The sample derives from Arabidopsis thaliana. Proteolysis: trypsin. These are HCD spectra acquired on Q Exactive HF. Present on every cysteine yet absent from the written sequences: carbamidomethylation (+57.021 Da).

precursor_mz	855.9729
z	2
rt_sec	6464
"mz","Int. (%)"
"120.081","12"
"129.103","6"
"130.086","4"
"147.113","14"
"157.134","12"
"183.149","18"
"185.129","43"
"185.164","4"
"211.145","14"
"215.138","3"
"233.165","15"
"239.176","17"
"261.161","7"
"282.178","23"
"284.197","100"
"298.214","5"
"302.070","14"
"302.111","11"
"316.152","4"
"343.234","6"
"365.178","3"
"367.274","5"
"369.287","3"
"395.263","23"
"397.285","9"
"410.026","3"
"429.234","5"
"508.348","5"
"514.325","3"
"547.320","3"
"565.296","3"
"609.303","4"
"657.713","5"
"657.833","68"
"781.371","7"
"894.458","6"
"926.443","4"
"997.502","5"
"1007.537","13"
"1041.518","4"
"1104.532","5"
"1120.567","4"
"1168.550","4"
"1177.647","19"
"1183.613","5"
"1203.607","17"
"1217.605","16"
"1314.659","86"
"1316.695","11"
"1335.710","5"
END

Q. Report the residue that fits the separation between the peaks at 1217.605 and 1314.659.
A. A difference of 97.054 is observed; it matches proline (P), residue mass 97.053.

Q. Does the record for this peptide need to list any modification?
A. No, none.

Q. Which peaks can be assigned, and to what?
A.
y1 147.11
y4 547.32
y10 1217.61
y10^2 609.30
y11 1314.66
y11^2 657.83
b2 185.13
b3 284.20
b4 397.29
y1-H2O 129.10
y1-NH3 130.09
a2 157.13
a4 369.29
internal-LP-CO 183.15
internal-LP 211.15

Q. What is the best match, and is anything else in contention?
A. ALVLPPTEDVETWLK [firm]

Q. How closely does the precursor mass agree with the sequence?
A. Compared with the calculated m/z (855.9693), the error amounts to +4.2 ppm.

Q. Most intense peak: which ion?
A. mz=284.197; ion=b3; description=the first 3 residues (ALV), charge 1+

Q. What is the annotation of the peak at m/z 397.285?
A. The identity of the m/z 397.285 peak is b4: the first 4 residues (ALVL), charge 1+.